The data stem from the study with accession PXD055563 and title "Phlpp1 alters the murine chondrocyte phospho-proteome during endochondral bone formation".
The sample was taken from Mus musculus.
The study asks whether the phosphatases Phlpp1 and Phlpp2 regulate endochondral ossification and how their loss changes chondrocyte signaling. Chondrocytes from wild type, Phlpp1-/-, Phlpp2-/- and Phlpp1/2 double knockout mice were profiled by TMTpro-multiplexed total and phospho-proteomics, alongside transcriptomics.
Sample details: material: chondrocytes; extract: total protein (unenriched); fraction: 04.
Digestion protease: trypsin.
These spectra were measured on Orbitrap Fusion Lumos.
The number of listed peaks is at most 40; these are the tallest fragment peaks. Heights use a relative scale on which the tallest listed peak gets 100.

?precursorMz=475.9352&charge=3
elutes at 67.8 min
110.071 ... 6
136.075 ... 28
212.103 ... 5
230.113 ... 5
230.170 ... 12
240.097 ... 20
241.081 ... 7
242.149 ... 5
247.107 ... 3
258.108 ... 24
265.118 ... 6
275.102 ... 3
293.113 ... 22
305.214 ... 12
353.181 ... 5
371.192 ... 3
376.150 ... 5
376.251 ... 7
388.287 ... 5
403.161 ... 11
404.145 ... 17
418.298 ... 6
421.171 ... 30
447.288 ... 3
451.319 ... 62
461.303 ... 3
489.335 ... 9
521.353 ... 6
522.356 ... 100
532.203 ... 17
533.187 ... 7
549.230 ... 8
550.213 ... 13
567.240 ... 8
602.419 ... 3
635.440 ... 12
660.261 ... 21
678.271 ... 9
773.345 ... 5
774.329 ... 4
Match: QEYEQLIAK(tmtpro), probability 99%
Modifications: a TMTpro tag on K9; Formula: C58[13C]7H105N13[15N]2O20; Monoisotopic mass: 1424.7836 Da; Error: +0.1 ppm; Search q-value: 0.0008; Source protein: Keratin, type I cytoskeletal 9 (KRT9, P35527); Protein's organism: Homo sapiens; Neutral mass: 1424.784 Da
Explained peaks:
110.071 ... 6 <unknown>
136.075 ... 28 <Y immonium>
212.103 ... 5 <unknown>
230.113 ... 5 <a2>
230.170 ... 12 <unknown>
240.097 ... 20 <b2-H2O>
241.081 ... 7 <b2-NH3>
242.149 ... 5 <int(QL)>
247.107 ... 3 <unknown>
258.108 ... 24 <b2>
265.118 ... 6 <int(EY-CO)>
275.102 ... 3 <int(EY-H2O)>
293.113 ... 22 <int(EY)>
305.214 ... 12 <whole tag>
353.181 ... 5 <int(EQL-H2O)>
371.192 ... 3 <int(EQL)>
376.150 ... 5 <unknown>
376.251 ... 7 <unknown>
388.287 ... 5 <unknown>
403.161 ... 11 <b3-H2O>
404.145 ... 17 <b3-NH3>
418.298 ... 6 <unknown>
421.171 ... 30 <b3>
447.288 ... 3 <unknown>
451.319 ... 62 <y1>
461.303 ... 3 <unknown>
489.335 ... 9 <unknown>
521.353 ... 6 <unknown>
522.356 ... 100 <y2>
532.203 ... 17 <b4-H2O>
533.187 ... 7 <b4-NH3>
549.230 ... 8 <unknown>
550.213 ... 13 <b4>
567.240 ... 8 <unknown>
602.419 ... 3 <unknown>
635.440 ... 12 <y3>
660.261 ... 21 <b5-H2O>
678.271 ... 9 <b5>
773.345 ... 5 <b6-H2O>
774.329 ... 4 <b6-NH3>